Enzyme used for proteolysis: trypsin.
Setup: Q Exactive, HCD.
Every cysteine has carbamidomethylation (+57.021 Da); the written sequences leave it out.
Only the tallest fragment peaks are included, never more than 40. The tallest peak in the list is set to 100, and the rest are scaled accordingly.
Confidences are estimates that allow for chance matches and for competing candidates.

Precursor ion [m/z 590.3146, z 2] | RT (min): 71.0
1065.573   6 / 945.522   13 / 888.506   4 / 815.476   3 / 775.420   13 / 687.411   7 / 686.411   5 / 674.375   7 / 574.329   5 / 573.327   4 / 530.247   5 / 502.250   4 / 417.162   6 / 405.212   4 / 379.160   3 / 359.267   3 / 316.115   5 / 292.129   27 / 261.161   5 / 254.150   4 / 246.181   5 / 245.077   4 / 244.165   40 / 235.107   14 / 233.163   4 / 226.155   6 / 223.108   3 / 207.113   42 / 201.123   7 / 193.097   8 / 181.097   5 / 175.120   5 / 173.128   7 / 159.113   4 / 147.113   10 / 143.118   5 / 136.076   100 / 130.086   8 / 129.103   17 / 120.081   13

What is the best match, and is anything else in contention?
* AYGLTAEDIVK [99%]

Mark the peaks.
129.103  y1-H2O
130.086  y1-NH3
136.076  imm. Y
147.113  y1
207.113  a2
235.107  b2
245.077  int. ED
246.181  y2
292.129  b3
316.115  int. AED
359.267  y3
405.212  b4
417.162  int. TAED
674.375  y6
775.420  y7
888.506  y8
945.522  y9

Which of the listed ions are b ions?
b2, b3 and b4.

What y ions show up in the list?
y1, y2, y3, y6, y7, y8 and y9.